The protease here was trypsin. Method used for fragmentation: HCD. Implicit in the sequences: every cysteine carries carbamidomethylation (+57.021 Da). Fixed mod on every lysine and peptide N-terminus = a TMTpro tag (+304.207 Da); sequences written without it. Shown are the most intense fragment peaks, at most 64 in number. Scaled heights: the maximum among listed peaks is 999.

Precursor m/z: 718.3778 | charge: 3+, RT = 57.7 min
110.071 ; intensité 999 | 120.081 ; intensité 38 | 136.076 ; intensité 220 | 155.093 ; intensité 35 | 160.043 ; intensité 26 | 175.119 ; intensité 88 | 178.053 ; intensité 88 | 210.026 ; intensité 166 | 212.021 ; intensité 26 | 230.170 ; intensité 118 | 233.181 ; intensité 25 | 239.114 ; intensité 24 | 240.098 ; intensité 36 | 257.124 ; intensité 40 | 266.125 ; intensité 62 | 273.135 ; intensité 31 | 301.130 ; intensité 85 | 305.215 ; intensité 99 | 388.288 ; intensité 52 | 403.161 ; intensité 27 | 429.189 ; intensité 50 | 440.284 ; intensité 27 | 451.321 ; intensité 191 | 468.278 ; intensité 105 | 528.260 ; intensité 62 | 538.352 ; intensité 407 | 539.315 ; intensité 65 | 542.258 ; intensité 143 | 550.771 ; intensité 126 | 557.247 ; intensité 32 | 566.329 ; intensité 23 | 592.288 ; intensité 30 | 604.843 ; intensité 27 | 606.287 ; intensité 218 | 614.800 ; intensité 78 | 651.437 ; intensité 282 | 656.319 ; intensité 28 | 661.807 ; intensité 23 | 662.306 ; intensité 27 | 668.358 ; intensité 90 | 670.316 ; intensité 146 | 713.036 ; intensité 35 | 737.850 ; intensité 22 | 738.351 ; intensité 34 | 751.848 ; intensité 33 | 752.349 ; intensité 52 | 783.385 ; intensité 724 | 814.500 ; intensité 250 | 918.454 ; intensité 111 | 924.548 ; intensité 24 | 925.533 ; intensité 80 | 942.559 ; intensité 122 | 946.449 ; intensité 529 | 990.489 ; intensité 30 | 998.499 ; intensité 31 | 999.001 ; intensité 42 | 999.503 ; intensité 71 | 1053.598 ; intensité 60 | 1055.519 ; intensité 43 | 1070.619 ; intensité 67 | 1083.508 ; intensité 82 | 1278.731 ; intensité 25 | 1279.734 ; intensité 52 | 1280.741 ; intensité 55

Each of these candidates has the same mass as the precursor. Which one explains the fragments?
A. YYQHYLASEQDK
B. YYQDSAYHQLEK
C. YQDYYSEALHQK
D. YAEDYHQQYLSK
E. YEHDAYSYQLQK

Which one? D, YAEDYHQQYLSK. Series b and y, matched ions: 2 for A, 2 for B, 2 for C, 16 for D and 5 for E.

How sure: 99%
Peaks accounted for: y1 +K (451.321), y2 +S (538.352), y3 +L (651.437), y4 +Y (814.500), y5 +Q (942.559), y6 +Q (1070.619), b1 +Y (468.278), b2 +A (539.315), b3 +E (668.358), b4 +D (783.385), b5 +Y (946.449), b6 +H (1083.508), b6 2+ (542.258), b7 2+ +Q (606.287), b8 2+ +Q (670.316), b9 2+ +Y (751.848), y5-H2O (924.548), y5-NH3 (925.533), y6-NH3 (1053.598), b8-NH3 2+ (661.807), a1 (440.284), a5 (918.454), a6 (1055.519), int. QQ (257.124), int. HQ (266.125), int. YH-CO (273.135), int. YH (301.130), int. YHQ (429.189), int. YHQQ (557.247), H immonium (110.071), Y immonium (136.076), whole tag (305.215), b8-NH3 2+ isotope (662.306), b9 2+ isotope (752.349)